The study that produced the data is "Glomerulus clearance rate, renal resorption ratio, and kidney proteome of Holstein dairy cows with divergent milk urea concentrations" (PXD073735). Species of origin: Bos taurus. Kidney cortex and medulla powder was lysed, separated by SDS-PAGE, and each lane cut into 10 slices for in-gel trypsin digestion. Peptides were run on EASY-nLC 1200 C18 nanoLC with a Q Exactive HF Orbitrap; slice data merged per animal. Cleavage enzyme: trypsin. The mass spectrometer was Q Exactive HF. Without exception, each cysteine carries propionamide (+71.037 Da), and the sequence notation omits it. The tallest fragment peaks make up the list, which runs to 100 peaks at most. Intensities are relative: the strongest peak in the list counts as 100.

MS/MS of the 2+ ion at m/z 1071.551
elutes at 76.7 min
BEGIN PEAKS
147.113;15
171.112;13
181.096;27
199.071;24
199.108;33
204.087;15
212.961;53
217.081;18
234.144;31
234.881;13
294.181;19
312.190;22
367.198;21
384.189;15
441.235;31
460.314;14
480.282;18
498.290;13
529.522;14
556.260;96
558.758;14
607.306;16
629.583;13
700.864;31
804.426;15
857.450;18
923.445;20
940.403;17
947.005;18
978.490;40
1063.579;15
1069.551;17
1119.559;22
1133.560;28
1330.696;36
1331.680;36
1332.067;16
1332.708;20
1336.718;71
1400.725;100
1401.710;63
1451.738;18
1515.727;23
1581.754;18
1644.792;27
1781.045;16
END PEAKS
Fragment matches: y12 = 1400.725, int PTIED = 556.260, y12-CH4SO = 1336.718, y17++ = 978.490, y12++ = 700.864, int PTIE = 441.235, y9 = 1133.560, y14 = 1644.792, y13 = 1515.727, int PTI = 312.190, b4-H2O = 367.198, int PTI-H2O = 294.181, y7 = 857.450, b5-H2O = 480.282, y13-CH4SO = 1451.738, y5 = 607.306, y1 = 147.113, b5 = 498.290
Call: VSPTIEDPGIFEHIEAM[Oxidation]LK - probable, 90%
Modified residues: oxidation on M17
Elemental formula: C96H152N22O31S
Monoisotopic mass: 2141.0715 Da
Share of listed intensity explained: 49%
Bonds covered: 8 of 18
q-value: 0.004
Protein match: Acyl-CoA synthetase short-chain family member 3, mitochondrial (ACSS3, A7MB45)
Taxon: Bos taurus
Measured neutral mass: 2141.087 Da
Residues whose order the peaks leave open: V1-S2, P3-I5, P8-I10, F11-E12, H13-I14, E15-L18